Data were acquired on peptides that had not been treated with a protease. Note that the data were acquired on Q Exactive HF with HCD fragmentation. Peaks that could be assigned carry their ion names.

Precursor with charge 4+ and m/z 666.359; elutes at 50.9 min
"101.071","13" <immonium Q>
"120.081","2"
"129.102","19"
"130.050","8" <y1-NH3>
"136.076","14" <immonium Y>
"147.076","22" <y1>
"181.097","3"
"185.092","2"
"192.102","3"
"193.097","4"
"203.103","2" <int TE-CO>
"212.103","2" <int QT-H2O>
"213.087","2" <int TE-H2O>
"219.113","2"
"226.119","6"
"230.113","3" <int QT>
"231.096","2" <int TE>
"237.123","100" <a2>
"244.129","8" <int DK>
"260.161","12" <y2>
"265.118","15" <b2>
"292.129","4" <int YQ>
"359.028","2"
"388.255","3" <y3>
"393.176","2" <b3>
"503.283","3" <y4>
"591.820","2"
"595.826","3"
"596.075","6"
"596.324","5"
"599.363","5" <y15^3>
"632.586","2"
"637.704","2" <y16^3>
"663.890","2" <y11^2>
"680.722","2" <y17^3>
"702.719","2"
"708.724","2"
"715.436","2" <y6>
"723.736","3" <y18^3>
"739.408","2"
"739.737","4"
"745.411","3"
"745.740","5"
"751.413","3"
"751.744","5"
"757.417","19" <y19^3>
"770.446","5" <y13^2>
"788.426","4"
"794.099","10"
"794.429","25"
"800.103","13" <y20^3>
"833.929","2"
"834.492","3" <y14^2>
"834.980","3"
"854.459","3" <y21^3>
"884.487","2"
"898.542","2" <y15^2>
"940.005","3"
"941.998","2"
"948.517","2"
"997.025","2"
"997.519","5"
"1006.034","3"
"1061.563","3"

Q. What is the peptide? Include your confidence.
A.
* TYQTEEDKKNVVRLQDLVDKLQ (0.99)

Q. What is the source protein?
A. Fast skeletal muscle myosin heavy chain isoform 2 (G0YU49), residues 1854 to 1875 (not unique: other genes encoding it, 3).